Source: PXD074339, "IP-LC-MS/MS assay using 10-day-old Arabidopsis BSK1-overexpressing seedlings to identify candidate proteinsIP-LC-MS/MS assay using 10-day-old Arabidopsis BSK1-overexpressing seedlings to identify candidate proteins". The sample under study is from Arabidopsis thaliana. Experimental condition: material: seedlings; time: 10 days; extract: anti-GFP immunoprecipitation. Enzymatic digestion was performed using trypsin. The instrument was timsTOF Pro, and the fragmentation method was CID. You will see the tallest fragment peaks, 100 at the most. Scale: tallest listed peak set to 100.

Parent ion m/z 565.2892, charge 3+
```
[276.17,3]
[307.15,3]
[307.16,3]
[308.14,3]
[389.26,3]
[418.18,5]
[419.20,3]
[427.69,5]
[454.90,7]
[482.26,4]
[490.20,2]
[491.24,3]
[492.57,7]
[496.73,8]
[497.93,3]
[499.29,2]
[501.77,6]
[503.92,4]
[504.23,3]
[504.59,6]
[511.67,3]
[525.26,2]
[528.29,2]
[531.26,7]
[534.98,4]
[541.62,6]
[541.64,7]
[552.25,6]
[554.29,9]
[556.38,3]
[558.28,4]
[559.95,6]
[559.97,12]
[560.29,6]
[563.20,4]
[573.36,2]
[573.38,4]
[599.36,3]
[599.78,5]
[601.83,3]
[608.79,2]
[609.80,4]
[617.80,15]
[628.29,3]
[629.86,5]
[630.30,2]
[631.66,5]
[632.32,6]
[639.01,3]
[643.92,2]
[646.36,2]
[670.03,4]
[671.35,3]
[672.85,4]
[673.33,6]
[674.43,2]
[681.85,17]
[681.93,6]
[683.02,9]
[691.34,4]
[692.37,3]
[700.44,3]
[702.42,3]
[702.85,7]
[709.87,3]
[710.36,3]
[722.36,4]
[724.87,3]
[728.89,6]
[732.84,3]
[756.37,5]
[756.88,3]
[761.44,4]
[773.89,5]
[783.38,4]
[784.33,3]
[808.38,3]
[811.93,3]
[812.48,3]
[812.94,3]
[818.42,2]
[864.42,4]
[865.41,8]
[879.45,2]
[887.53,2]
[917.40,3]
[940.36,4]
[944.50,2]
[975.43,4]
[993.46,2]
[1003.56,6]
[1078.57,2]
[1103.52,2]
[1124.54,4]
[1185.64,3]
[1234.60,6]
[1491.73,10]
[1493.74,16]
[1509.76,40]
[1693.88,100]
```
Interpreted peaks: 307.15 (y2 +C(cam)K) | 496.73 (y8++) | 1234.60 (y10 +LE) | 617.80 (y10++) | 681.85 (y11++ +K) | 454.90 (y11+++) | 1509.76 (y12 +F) | 811.93 (y13++ +L) | 573.38 (b5) | 702.42 (b6 +E) | 887.53 (b8 +QG) | 501.77 (b9++ +D) | 629.86 (b11++ +QK) | 418.18 (y3-H2O) | 975.43 (y8-NH3) | 552.25 (y9-H2O++) | 608.79 (y10-H2O++) | 672.85 (y11-H2O++) | 673.33 (y11-NH3++) | 1491.73 (y12-H2O) | 812.48 (b7-H2O) | 674.43 (a6) | 1693.88 (precursor) | 389.26 (internal LFK)
Match: ALFKLEQGDQKEC(cam)K [99%]
Molecular formula: C73H120N20O24S; Calculated monoisotopic mass: 1692.8505 Da; Explained intensity: 46%; Cleavages seen: 10 of 13; Precursor neutral mass: 1692.846 Da